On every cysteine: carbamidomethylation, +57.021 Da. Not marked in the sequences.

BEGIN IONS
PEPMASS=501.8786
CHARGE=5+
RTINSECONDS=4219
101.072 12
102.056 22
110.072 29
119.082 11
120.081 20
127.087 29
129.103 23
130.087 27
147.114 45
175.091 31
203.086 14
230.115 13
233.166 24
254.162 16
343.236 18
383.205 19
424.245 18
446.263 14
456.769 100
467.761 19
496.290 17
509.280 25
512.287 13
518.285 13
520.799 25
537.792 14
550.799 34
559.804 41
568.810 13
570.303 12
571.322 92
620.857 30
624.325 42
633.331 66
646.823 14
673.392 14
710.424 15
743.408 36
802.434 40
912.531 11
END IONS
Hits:
1. RPELLTHSTTEVTQPRTNTPVK, 0.99
PTMs: none; Molecular formula: C107H181N33O36; Mass error: +8.7 ppm; Share of listed intensity explained: 72%; Bond coverage: 14 of 21; Precursor neutral mass: 2504.357 Da
Identified fragments: 101.072 immonium Q, 102.056 immonium E, 110.072 immonium H, 129.103 y1-H2O, 130.087 y1-NH3, 147.114 y1, 230.115 internal-TQ, 254.162 b2, 343.236 y3, 383.205 b3, 424.245 b7++, 456.769 y8++, 467.761 b8++, 496.290 b4, 509.280 b9-H2O++, 512.287 y9-NH3++, 518.285 b9++, 520.799 y9++, 559.804 b10-H2O++, 568.810 b10++, 570.303 internal-PRTNT, 571.322 y10++, 620.857 y11++, 624.325 b11-H2O++, 633.331 b11++, 710.424 b6, 912.531 y8

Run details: Origin (species): Homo sapiens. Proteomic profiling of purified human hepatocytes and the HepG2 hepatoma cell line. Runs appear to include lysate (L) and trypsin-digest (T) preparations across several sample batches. Recorded for this sample: method: Q Exactive, LC-MS/MS. The enzyme used for digestion was trypsin. The fragments were produced by HCD.